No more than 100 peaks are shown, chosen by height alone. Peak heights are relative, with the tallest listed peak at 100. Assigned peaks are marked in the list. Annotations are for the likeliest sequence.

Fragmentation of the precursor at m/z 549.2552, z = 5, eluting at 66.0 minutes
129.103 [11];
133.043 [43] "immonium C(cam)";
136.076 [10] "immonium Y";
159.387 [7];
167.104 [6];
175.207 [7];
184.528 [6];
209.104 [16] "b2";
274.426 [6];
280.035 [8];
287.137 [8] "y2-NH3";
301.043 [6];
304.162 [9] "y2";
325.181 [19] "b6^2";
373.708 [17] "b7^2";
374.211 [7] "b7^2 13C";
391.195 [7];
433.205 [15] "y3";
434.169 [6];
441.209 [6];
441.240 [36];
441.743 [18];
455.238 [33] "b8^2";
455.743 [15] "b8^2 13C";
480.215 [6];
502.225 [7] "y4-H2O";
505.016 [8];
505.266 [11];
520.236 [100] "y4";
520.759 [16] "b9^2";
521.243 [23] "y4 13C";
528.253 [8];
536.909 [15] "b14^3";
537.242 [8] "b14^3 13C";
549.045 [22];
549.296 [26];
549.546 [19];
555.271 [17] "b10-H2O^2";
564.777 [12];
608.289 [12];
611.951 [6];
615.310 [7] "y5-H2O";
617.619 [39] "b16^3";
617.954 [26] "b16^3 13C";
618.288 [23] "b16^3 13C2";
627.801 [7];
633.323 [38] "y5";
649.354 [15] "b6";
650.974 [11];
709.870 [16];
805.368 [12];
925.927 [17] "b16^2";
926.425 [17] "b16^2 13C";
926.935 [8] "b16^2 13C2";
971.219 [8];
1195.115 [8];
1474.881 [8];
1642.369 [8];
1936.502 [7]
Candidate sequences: {"AHGRINPYMSSPC(cam)HIEVC(cam)LSERE": 0.99}
Chemical formula: C114H180N36O37S3; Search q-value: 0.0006; Protein: Large ribosomal subunit protein uL22 (LOC113503318, A0A7E5WJV7); Protein positions: 132-154; Species: Trichoplusia ni; Measured neutral mass: 2741.240 Da; Specificity: one end was not made by the enzyme

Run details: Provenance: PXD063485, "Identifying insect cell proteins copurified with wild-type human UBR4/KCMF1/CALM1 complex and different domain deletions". The sample analysed here came from Trichoplusia ni. Experimental condition: strain: High Five cells; material: purified recombinant human UBR4/KCMF1/CALM1 complex with copurified insect proteins; extract: HisTrap affinity and size-exclusion purification. The digesting enzyme was Asp-N. Mass spectrometer Orbitrap Exploris 480, fragmentation HCD.